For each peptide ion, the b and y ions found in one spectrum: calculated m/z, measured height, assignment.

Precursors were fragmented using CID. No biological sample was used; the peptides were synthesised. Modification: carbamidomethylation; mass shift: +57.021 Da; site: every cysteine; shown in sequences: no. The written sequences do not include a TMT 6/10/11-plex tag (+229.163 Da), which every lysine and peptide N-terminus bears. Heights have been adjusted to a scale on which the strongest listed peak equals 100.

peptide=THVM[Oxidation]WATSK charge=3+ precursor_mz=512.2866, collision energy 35
284.176; 9 "b3 2+" | 357.694; 61 "b4 2+" | 376.276; 18 "y1" | 411.240; 5 "y5 2+"
450.734; 61 "b5 2+" | 463.308; 36 "y2" | 468.277; 21 "b2" | 484.757; 29 "y6 2+"
486.252; 100 "b6 2+" | 534.292; 5 "y7 2+" | 536.776; 12 "b7 2+" | 564.355; 82 "y3"
567.345; 16 "b3" | 580.292; 4 "b8 2+" | 635.393; 23 "y4" | 714.381; 11 "b4"
821.472; 16 "y5"

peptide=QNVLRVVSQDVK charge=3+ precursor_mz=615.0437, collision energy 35
358.229; 4 "b1" | 376.276; 13 "y1" | 403.234; 1 "y5 2+" | 420.766; 10 "b5 2+"
470.301; 4 "b6 2+" | 472.272; 5 "b2" | 475.344; 44 "y2" | 519.835; 8 "b7 2+"
563.351; 9 "b8 2+" | 571.340; 13 "b3" | 580.353; 4 "y8 2+" | 590.371; 12 "y3"
627.380; 6 "b9 2+" | 636.896; 4 "y9 2+" | 684.893; 100 "b10 2+" | 686.430; 17 "y10 2+"
718.430; 7 "y4" | 734.428; 11 "b11 2+" | 743.451; 13 "y11 2+" | 805.462; 14 "y5"
904.530; 4 "y6" | 1003.599; 4 "y7" | 1038.662; 2 "b7" | 1368.780; 2 "b10"

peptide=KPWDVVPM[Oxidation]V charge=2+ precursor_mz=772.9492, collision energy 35
265.122; 2 "y2" | 362.174; 47 "y3" | 461.243; 3 "y4" | 493.297; 20 "b4 2+"
542.831; 18 "b5 2+" | 587.428; 11 "b1" | 592.366; 64 "b6 2+" | 640.892; 6 "b7 2+"
714.410; 10 "b8 2+" | 870.560; 1 "b3" | 958.470; 3 "y8" | 985.587; 9 "b4"
1084.656; 10 "b5" | 1183.724; 100 "b6"